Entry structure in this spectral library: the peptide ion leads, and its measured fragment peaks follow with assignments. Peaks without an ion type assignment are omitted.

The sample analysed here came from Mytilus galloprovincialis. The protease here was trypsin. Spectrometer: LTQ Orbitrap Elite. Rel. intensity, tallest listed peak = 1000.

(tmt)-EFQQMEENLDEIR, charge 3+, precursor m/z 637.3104
101.071 ; intensité 243 "immonium Q"
104.053 ; intensité 296 "immonium M"
175.120 ; intensité 429 "y1"
359.214 ; intensité 375 "b1"
506.283 ; intensité 725 "b2"
532.272 ; intensité 532 "y4"
634.342 ; intensité 972 "b3"
734.404 ; intensité 566 "a4"
759.402 ; intensité 459 "y6"
762.399 ; intensité 1000 "b4"
1017.492 ; intensité 484 "y8"
Match probability: 99%